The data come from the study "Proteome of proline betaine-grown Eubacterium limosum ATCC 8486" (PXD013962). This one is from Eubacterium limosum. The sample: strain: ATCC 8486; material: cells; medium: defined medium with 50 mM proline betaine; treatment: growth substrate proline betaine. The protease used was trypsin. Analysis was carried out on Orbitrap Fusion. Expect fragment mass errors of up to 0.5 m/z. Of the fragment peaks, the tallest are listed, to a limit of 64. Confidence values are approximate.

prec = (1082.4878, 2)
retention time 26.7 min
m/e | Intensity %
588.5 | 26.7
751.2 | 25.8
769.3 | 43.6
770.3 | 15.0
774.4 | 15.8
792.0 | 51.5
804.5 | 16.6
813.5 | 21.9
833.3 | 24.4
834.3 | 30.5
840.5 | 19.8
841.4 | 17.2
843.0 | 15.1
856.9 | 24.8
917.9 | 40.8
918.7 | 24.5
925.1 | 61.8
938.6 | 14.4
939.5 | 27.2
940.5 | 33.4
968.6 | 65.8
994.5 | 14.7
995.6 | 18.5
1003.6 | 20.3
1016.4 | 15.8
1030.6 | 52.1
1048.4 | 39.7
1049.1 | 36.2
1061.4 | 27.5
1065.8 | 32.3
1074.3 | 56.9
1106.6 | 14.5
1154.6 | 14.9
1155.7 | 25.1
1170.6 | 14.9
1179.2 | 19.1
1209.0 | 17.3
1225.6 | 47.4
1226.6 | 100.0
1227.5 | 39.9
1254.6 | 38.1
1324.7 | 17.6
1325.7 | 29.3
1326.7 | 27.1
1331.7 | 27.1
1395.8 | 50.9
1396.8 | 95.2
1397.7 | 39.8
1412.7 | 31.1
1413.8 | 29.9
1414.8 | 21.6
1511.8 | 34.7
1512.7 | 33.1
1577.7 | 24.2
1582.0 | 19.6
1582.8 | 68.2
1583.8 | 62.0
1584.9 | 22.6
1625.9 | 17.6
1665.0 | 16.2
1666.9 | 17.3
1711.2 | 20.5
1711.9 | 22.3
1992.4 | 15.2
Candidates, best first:
1. TQSHEADAVAC[Carbamidomethyl]GYWHLYR - 99%
Mods: carbamidomethylation on C11
Calculated mass: 2162.9592 Da
Precursor error: +0.8 ppm
Backbone bonds with an ion: 8 of 17
Protein match: Pyruvate:ferredoxin oxidoreductase (nifJ, A0AAC9W427)
Species: Eubacterium limosum
Order not fixed by the main ion series: T1-D7, G12-Y13, H15-Y17
Peak assignments:
y4+	588.5
b7-H2O+	751.2
b7+	769.3
b7+ isotope	770.3
y5+	774.4
b8+	840.5
b9+	939.5
y7+	994.5
b17++	995.6
y8+	1154.6
b11+	1170.6
y9+	1225.6
y10+	1324.7
y11+	1395.8